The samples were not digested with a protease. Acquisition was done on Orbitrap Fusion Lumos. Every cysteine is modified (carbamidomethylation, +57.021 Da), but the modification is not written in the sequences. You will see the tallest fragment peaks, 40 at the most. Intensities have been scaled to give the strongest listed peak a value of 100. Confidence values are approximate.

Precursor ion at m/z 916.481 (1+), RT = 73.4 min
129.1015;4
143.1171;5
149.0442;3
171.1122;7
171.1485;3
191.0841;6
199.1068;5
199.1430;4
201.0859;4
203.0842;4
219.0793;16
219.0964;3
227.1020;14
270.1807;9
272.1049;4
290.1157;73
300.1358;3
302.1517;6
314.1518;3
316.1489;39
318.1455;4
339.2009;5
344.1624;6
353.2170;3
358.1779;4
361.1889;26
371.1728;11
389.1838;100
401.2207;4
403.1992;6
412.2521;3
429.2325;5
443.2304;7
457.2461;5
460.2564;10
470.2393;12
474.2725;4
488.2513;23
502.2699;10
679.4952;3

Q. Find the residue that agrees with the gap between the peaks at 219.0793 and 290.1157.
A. Gap: 71.0364 | Match: alanine (A) | Residue mass: 71.0371

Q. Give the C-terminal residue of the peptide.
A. Alanine, i.e. A.

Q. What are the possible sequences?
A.
- SMAVVIPEA (99%)

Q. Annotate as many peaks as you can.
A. {"int(AV-28)": 143.1171, "int(AV)": 171.1122, "int(VV-28)": 171.1485, "a2": 191.0841, "int(PE-28)": 199.1068, "int(VV)": 199.1430, "y2-18": 201.0859, "int(MA)": 203.0842, "b2": 219.0793, "y2": 219.0964, "int(PE)": 227.1020, "int(AVV)": 270.1807, "b3": 290.1157, "int(MAV)": 302.1517, "y3": 316.1489, "a4": 361.1889, "b4-18": 371.1728, "b4": 389.1838, "int(MAVV)": 401.2207, "y4": 429.2325, "a5": 460.2564, "b5-18": 470.2393, "b5": 488.2513}